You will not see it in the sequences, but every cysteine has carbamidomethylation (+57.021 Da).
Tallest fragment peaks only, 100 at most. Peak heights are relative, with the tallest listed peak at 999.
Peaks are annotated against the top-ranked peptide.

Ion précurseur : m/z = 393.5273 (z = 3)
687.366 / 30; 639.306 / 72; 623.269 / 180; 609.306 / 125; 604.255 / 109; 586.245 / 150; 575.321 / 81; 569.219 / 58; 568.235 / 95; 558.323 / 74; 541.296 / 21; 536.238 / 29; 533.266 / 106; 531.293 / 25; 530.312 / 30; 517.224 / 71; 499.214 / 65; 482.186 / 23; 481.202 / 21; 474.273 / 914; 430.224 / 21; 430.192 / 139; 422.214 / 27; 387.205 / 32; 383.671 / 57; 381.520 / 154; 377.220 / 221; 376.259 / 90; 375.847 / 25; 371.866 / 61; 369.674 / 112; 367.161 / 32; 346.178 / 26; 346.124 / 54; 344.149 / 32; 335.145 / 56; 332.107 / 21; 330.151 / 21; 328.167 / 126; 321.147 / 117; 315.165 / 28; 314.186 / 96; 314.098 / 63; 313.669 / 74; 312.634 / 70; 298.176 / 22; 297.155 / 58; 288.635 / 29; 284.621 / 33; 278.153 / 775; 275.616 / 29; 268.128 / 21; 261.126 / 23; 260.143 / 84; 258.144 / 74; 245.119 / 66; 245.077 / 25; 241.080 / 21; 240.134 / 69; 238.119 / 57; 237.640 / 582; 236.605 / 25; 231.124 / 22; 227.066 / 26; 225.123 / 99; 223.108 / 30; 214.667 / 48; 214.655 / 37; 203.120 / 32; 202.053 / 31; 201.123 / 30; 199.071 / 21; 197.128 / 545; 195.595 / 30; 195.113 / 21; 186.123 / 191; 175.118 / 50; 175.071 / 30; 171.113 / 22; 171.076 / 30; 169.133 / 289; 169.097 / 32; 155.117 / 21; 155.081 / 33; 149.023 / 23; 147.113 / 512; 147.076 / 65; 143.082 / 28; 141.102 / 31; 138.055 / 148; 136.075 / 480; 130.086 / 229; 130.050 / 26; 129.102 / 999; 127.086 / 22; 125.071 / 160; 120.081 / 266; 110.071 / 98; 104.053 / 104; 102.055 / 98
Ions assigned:
- y1, 147.113
- y2, 278.153
- y3, 377.220
- y4, 474.273
- y4^2, 237.640
- y5, 575.321
- b2, 186.123
- b3, 315.165
- b4, 430.192
- b5, 517.224
- b6, 604.255
- y1-H2O, 129.102
- y1-NH3, 130.086
- y2-H2O, 260.143
- y2-NH3, 261.126
- b2-NH3, 169.097
- b3-H2O, 297.155
- b5-H2O, 499.214
- b6-H2O, 586.245
- b7-H2O^2, 344.149
- internal-TPV, 298.176
- internal-EDS-H2O, 314.098
- internal-PVM, 328.167
- internal-EDS, 332.107
- Imm-E, 102.055
- Imm-M, 104.053
Assignment: GKEDSSTPVMK
Confidence: 0.99
Modifications: none; Formula: C48H83N13O19S; Calculated mass: 1177.5649 Da; Share of listed intensity explained: 52%; Bond coverage: 9 of 10; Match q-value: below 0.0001; From protein: DIS3-like exonuclease 2 (Dis3l2, Q8CI75); Position in protein: 199-209; Species: Mus musculus; Precursor neutral mass: 1177.560 Da; Order not shown by the fragments: G1-K2

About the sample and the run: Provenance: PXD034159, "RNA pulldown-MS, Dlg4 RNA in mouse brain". This sample is of Mus musculus origin. Sample details: material: brain lysate; extract: RNA pulldown eluate (biotin elution). Protease for the digest: trypsin. The instrument used was Q Exactive HF.